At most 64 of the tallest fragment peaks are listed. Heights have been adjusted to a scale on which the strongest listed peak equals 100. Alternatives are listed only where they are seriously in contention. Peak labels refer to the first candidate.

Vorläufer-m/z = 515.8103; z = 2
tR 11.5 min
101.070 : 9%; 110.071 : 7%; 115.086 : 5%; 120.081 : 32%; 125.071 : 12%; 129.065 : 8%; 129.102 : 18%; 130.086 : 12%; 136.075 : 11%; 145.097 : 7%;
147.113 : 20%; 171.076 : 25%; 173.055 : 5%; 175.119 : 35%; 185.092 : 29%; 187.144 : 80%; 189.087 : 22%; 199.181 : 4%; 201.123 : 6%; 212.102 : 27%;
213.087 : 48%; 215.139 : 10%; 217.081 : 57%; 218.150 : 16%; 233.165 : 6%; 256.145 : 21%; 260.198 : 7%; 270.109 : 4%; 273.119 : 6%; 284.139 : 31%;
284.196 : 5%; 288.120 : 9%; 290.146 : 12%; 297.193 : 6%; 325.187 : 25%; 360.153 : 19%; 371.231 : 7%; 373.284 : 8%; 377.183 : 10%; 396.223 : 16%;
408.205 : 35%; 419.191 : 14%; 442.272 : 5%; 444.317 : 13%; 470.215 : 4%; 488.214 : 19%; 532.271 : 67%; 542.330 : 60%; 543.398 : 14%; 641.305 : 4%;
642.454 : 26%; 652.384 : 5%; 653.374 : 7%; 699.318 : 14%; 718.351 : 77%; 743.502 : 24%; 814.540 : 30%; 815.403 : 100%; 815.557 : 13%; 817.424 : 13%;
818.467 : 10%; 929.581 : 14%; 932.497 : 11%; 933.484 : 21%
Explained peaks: y1 +K (147.113) | y2 +L (260.198) | y3 +L (373.284) | y4 +A (444.317) | y6 +VV (642.454) | y7 +T (743.502) | y8 +A (814.540) | y9 +D (929.581) | b2 +TD (217.081) | b3 +A (288.120) | y1-H2O (129.102) | y1-NH3 (130.086) | b3-H2O (270.109) | a2 (189.087)
Call: TDATVVALLK
Reliability: near certain
Runners-up: none close
Mods: none
Matched intensity: 20%
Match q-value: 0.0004
Precursor neutral mass: 1029.606 Da
Residues the ladder does not order: none

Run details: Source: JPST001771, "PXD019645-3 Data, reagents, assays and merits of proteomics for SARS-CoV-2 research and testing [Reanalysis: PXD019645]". Sample details: material: cells. Protein digestion was performed with trypsin. The mass spectrometer was Orbitrap Fusion Lumos.